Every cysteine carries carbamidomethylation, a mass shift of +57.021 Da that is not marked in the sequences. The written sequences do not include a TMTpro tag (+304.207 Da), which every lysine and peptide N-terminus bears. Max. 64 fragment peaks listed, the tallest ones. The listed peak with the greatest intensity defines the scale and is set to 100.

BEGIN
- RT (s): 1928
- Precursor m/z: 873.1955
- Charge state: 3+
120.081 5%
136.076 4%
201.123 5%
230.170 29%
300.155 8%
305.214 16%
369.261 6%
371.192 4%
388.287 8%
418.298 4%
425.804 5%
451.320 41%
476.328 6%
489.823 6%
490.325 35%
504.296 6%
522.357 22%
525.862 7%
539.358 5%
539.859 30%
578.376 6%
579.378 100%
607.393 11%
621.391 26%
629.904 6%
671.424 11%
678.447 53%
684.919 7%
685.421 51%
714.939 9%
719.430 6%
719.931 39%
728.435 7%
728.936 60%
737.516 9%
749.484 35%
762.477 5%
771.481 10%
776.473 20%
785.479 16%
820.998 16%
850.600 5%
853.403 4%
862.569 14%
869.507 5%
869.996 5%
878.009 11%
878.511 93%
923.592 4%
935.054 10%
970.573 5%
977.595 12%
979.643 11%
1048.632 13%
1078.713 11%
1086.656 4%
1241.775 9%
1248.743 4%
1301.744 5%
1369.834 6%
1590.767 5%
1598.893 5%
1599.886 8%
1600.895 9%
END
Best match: KLEVYQSIADLAVGAK
Assignment confidence: 99%
Modified residues: only the fixed ones; Chemical formula: C101[13C]21H204N22[15N]6O33; Calculated mass: 2616.5672 Da; Precursor mass error: -1.0 ppm; Matched intensity: 80%; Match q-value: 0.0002; From protein: Myosin-binding protein C, cardiac-type (Mybpc3, O70468); Protein positions: 540-555; Organism: Mus musculus; Neutral mass: 2616.565 Da; Order not shown by the fragments: none
Explained peaks:
- 451.32: y1
- 522.36: y2
- 579.38: y3
- 678.45: y4
- 749.48: y5
- 862.57: y6
- 977.60: y7
- 1048.63: y8
- 1248.74: y10
- 737.52: b1
- 369.26: b1++
- 850.60: b2
- 425.80: b2++
- 979.64: b3
- 490.33: b3++
- 1078.71: b4
- 539.86: b4++
- 1241.78: b5
- 621.39: b5++
- 1369.83: b6
- 685.42: b6++
- 728.94: b7++
- 785.48: b8++
- 821.00: b9++
- 878.51: b10++
- 935.05: b11++
- 970.57: b12++
- 719.93: b7-H2O++
- 776.47: b8-H2O++
- 869.51: b10-H2O++
- 870.00: b10-NH3++
- 201.12: int(SI)
- 300.16: int(IAD)
- 371.19: int(ADLA)
- 136.08: imm. Y
- 305.21: intact tag

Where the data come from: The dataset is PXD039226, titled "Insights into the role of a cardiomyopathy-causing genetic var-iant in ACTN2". The sample was taken from Mus musculus. Peptides were generated by digestion with trypsin. The mass spectrometer used for acquisition was Q Exactive HF.